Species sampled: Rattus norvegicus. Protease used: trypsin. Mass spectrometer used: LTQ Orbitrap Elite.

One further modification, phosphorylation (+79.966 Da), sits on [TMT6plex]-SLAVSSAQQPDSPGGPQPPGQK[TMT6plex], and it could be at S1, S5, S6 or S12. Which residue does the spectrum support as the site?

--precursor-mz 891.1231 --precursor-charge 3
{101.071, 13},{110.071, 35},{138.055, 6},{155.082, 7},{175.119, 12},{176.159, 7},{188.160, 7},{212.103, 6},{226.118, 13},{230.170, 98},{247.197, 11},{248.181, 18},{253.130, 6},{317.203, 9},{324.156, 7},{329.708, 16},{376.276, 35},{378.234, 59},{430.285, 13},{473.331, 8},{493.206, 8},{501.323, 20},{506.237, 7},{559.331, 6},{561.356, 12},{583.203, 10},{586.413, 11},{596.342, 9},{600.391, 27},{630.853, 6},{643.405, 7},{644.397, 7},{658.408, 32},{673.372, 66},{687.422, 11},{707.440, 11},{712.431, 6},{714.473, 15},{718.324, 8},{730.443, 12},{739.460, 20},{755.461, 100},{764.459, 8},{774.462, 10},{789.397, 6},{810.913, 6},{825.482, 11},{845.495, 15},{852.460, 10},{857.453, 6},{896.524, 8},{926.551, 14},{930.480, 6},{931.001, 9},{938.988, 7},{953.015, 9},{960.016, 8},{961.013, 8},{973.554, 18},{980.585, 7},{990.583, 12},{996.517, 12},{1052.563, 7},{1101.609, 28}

ion(s): b7 at 845.495, b8 at 973.554 and b9 at 1101.609 | fits: S12 | does not fit: S6. The ions b7 at 845.495, b8 at 973.554 and b9 at 1101.609 fit S12 and not S5. The fragment evidence, b3 at 501.323, b4 at 600.391 and b9 at 1101.609, agrees with S12 but not with S1. The modification is on S12: [TMT6plex]-SLAVSSAQQPDS[Phospho]PGGPQPPGQK[TMT6plex].

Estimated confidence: confident
Matched peaks:
101.07  Q immonium
155.08  internal-PG
212.10  internal-PGG
226.12  internal-QP
230.17  whole tag
317.20  b1
329.71  y4^2
376.28  y1
378.23  y5^2
430.29  b2
473.33  a3
501.32  b3
561.36  y3
596.34  y10^2
600.39  b4
630.85  y11-98^2
658.41  y4
687.42  b5
755.46  y5
774.46  b6
845.50  b7
973.55  b8
1101.61  b9